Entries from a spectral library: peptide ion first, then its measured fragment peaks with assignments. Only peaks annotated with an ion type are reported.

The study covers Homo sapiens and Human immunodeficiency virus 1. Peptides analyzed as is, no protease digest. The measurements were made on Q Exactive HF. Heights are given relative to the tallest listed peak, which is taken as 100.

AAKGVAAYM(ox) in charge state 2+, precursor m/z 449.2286
(72.081 22) (imm. V)
(84.081 91) (imm. K-17)
(101.107 6) (imm. K)
(104.053 100) (imm. M)
(115.086 7) (a_2)
(136.075 22) (imm. Y)
(143.081 5) (b_2)
(166.053 93) (y_1)
(329.116 31) (y_2)
(427.266 10) (b_5)
(498.303 5) (b_6)
(569.339 11) (b_7)
(691.377 4) (y_7-64)
Match confidence: confident

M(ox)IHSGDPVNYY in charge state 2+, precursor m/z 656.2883
(104.053 5) (imm. M)
(110.071 16) (imm. H)
(136.075 100) (imm. Y)
(182.081 21) (y_1)
(197.128 5) (b_2-64)
(311.171 6) (int PVN)
(345.144 28) (y_2)
(397.145 5) (int HSGD)
(398.185 5) (b_3)
(593.266 10) (b_6-64)
(638.280 3) (y_5-17)
(639.257 4) (b_6-18)
(754.317 25) (b_7)
(789.387 3) (b_8-64)
(825.390 15) (a_8)
(853.385 25) (b_8)
(903.428 6) (b_9-64)
(967.428 36) (b_9)
(1130.491 9) (b_10)
Match confidence: confident

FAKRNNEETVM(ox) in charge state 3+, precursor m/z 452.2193
(102.055 14) (imm. E)
(120.081 47) (imm. F)
(166.053 100) (y_1)
(191.117 14) (a_2)
(201.123 10) (y_2-64)
(219.112 9) (b_2)
(265.121 3) (y_2)
(430.721 4) (b_7(2+))
(860.434 3) (b_7)
(961.481 6) (a_8)
(989.476 20) (b_8)
(1072.515 28) (b_9-18)
(1090.526 34) (b_9)
(1143.576 42) (y_10-64)
(1161.598 16) (a_10)
(1171.583 7) (b_10-18)
(1189.593 10) (b_10)
Match confidence: confident